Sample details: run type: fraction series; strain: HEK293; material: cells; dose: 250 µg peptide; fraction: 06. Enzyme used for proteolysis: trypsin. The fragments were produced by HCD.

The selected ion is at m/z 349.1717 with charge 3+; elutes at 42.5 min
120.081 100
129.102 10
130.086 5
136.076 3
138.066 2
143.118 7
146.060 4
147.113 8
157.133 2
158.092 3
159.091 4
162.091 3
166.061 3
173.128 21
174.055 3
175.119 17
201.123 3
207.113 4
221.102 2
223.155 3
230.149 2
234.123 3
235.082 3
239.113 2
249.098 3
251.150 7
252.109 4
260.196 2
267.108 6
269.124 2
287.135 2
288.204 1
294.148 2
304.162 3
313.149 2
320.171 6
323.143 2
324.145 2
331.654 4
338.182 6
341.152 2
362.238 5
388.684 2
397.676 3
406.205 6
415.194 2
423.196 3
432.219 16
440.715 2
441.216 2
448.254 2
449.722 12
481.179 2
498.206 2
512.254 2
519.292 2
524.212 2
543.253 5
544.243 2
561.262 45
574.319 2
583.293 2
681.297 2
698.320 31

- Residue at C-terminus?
  Arginine [R].

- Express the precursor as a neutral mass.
  It is 1044.493 Da, since (m/z − 1.00728) × 3 gives that value.

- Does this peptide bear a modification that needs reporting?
  Yes. What should be reported: deamidation on Q7.

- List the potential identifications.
  FSLHEQQ[Deamidated]R, probability 0.99

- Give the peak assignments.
  120.081	Imm-F
158.092	y1-NH3
173.128	int(SL-CO)
175.119	y1
201.123	int(SL)
207.113	a2
223.155	int(LH-CO)
234.123	b4-H2O²⁺
239.113	int(HE-CO)
249.098	int(HE-H2O)
251.150	int(LH)
267.108	int(HE)
287.135	y2-NH3
304.162	y2
320.171	int(SLH-H2O)
338.182	int(SLH)
341.152	y5-NH3²⁺
406.205	y6²⁺
415.194	y3-NH3
432.219	y3
440.715	y7-H2O²⁺
449.722	y7²⁺
524.212	int(HEQQ[Deamidated])
543.253	y4-H2O
561.262	y4
681.297	y5-NH3
698.320	y5